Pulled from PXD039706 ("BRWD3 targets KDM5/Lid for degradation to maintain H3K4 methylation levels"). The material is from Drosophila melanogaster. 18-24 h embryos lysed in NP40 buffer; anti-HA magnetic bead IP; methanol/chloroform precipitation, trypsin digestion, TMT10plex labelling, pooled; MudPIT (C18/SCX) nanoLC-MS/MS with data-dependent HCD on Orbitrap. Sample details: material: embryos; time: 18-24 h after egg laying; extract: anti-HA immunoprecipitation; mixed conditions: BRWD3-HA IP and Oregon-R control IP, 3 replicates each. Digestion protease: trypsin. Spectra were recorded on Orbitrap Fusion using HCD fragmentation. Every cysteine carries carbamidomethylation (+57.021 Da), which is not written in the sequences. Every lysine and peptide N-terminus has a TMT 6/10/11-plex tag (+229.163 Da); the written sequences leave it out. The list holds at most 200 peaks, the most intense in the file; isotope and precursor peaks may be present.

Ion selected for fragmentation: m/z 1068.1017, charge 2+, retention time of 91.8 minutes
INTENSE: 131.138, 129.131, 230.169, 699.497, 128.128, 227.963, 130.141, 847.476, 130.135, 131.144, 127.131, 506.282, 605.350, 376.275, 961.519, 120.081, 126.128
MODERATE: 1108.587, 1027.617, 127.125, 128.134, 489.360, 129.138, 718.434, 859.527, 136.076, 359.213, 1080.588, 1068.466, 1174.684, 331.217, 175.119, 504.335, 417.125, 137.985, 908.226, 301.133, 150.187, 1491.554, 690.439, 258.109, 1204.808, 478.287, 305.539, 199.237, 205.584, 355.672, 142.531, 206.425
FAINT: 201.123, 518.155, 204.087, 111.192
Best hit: EFVLENFPACPLLK
Posterior probability: 99%
Close rivals: -
Molecular formula: C95[13C]8H161N19[15N]2O25S | Theoretical neutral mass: 2134.1902 Da | Matched intensity: 80% | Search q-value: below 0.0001 | Precursor neutral mass: 2134.189 Da | Residues whose order the peaks leave open: P8-A9, P11-L12
Fragment matches:
mz,ion
120.081,F immonium
126.128,reporter ion
127.125,reporter ion
127.131,reporter ion
128.128,reporter ion
128.134,reporter ion
129.131,reporter ion
129.138,reporter ion
130.135,reporter ion
130.141,reporter ion
131.138,reporter ion
131.144,reporter ion
230.169,cleaved tag
331.217,a(1)
359.213,b(1)
376.275,y(1)
478.287,a(2)
489.360,y(2)
506.282,b(2)
605.350,b(3)
690.439,a(4)
699.497,y(4)
718.434,b(4)
847.476,b(5)
859.527,y(5)
961.519,b(6)
1027.617,y(7)
1080.588,a(7)
1108.587,b(7)
1174.684,y(8)